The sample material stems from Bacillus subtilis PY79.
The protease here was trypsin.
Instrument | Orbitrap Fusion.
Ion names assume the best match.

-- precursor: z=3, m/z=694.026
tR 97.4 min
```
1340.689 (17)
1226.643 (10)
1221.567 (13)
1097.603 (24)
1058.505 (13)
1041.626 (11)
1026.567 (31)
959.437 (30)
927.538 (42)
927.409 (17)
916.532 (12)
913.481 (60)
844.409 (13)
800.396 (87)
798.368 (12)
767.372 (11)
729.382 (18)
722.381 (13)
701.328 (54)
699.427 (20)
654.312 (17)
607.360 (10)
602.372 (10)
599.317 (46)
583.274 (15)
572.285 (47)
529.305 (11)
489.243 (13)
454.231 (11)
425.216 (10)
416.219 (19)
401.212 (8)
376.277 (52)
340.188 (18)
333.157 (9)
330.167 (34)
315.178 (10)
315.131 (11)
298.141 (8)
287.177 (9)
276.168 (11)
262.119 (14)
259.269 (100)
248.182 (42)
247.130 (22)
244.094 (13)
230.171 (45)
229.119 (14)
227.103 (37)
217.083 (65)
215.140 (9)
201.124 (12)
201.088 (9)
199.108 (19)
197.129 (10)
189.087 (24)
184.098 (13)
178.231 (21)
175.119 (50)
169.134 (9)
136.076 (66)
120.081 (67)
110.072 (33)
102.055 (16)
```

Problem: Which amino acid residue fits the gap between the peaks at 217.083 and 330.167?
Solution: The difference is 113.084, which corresponds to leucine or isoleucine (L/I), residue mass 113.084.

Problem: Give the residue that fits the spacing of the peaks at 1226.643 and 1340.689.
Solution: Difference 114.046, in line with asparagine (N) (residue mass 114.043).

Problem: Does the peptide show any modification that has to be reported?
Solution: The answer is no.

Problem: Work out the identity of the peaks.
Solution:
800.40 y6
120.08 imm(F)
136.08 imm(Y)
217.08 b2
913.48 y7
701.33 y5
175.12 y1
572.29 y4
227.10 int. PE
330.17 b3
1026.57 y8
1097.60 y9
189.09 a2
199.11 int. PE-CO
340.19 int. PEI
654.31 int. PEINEA
1340.69 y11
102.06 imm(E)
583.27 int. PEINE
229.12 int. VE
244.09 int. NE
722.38 b7-H2O
201.12 int. VE-CO
315.13 int. NEA
454.23 int. PEIN
425.22 y3
1226.64 y10
201.09 int. EA
298.14 int. APE

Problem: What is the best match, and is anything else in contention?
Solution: SELAPEINEALIVEFYSR
ID confidence: 0.99
Close rivals: nothing close

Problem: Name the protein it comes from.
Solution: Small ribosomal subunit protein uS4 (rpsD, P21466), residues 183 to 200.

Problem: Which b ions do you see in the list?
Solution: b2 and b3.